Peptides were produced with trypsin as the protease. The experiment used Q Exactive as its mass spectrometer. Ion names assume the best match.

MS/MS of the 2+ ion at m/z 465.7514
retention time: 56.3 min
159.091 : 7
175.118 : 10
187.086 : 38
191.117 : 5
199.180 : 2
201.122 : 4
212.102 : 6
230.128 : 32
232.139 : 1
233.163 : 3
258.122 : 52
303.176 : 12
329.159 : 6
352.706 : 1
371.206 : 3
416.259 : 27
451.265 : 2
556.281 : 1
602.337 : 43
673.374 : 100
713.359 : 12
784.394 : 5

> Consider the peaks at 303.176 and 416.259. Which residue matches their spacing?
The match is leucine or isoleucine (L/I): gap 113.083, residue mass 113.084.

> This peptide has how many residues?
8 amino acid residues.

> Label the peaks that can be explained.
175.12 [y1], 232.14 [y2], 303.18 [y3], 416.26 [y4], 602.34 [y5], 673.37 [y6], 258.12 [b2], 329.16 [b3], 230.13 [a2], 371.21 [int. AWL], 159.09 [W immonium]

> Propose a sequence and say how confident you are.
AWAWLAGR
Confidence in the match: 0.99

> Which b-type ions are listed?
b2 and b3.

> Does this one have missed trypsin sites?
Count: 0.

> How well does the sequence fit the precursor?
Taking 465.7509 as the calculated m/z, the error equals +1.2 ppm.